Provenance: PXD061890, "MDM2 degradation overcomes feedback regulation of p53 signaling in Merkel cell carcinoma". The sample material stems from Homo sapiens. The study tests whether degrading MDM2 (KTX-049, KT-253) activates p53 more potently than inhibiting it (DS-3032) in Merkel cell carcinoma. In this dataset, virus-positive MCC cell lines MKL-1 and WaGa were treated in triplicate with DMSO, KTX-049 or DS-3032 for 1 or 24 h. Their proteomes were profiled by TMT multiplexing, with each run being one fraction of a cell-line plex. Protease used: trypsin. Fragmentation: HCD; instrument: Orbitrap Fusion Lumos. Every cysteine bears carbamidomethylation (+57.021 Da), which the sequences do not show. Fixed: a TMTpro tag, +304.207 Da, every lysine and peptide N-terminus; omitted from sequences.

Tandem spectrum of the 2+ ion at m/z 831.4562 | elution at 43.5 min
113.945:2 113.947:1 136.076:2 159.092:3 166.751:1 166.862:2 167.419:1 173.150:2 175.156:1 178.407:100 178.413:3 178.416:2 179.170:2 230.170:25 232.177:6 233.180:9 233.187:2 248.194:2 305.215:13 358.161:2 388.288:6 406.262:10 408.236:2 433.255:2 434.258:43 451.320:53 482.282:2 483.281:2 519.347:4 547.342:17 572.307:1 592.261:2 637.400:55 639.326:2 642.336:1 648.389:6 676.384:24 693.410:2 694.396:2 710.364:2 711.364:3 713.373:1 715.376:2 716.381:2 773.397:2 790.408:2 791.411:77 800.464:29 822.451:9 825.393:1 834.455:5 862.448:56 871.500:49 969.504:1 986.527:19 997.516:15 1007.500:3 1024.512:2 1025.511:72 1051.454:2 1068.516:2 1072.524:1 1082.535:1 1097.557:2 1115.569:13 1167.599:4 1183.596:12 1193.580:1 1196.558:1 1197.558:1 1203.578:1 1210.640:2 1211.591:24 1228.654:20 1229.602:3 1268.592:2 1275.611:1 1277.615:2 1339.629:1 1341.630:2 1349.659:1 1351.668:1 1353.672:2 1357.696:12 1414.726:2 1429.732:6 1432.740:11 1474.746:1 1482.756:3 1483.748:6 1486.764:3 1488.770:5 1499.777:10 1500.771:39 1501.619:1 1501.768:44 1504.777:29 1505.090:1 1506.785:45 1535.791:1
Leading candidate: ELEDAYWK 99%
Formula: C65[13C]14H118N12[15N]4O22; Monoisotopic mass: 1660.8958 Da; Matched intensity: 59%; Protein match: Coiled-coil domain-containing protein 124 (CCDC124, Q96CT7); Observed mass: 1660.898 Da
Assigned peaks: y1 at 451.320, y2 at 637.400, y3 at 800.464, y4 at 871.500, y5 at 986.527, y6 at 1115.569, y7 at 1228.654, b1 at 434.258, b2 at 547.342, b3 at 676.384, b4 at 791.411, b5 at 862.448, b6 at 1025.511, b7 at 1211.591, y5-NH3 at 969.504, y6-H2O at 1097.557, y7-H2O at 1210.640, b4-H2O at 773.397, b6-H2O at 1007.500, b7-H2O at 1193.580, a1 at 406.262, a2 at 519.347, a3 at 648.389, a5 at 834.455, a6 at 997.516, a7 at 1183.596, prec-H2O(2+) at 822.451, internal LED at 358.161, immonium Y at 136.076, immonium W at 159.092, whole tag at 305.215